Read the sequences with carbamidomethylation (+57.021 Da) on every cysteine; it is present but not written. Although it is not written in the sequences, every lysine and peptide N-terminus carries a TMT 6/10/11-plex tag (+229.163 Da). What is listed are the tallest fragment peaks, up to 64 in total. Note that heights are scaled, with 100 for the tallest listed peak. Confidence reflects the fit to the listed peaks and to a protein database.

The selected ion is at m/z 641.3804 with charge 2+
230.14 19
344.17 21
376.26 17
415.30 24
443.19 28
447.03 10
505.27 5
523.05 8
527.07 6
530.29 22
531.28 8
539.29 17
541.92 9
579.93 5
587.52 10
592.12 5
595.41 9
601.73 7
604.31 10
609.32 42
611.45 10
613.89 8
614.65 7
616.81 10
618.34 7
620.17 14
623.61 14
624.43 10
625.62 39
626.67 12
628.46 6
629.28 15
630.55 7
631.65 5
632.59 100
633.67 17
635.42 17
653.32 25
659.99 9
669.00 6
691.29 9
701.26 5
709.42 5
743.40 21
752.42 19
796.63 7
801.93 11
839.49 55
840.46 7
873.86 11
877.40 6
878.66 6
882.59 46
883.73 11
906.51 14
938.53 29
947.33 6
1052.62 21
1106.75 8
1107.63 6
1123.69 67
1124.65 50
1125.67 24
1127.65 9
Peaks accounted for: y1 +K 376.26; y2 +Y 539.29; y3 +N 653.32; y4 +V 752.42; y5 +S 839.49; y6 +V 938.53; b1 +N 344.17; b2 +V 443.19; b3 +S 530.29; b4 +V 629.28; b5 +N 743.40; b6 +Y 906.51; y3-18 635.42; a2 415.30; p-18^2+ 632.59; b3 M+1 531.28; y5 M+1 840.46
Possible peptides:
1. NVSVNYK (confidence 0.99)
PTMs: only the fixed ones
Precursor mass error: -2.5 ppm
Matched intensity: 41%
Neutral mass: 1280.746 Da
Stretches of unproven order: none

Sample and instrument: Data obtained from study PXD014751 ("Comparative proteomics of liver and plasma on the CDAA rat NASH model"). Derived from Rattus norvegicus. The peptides result from digestion with trypsin. Peptides were fragmented with CID and the spectra were recorded on Orbitrap Fusion Lumos. Expect fragment mass errors of up to 0.5 m/z.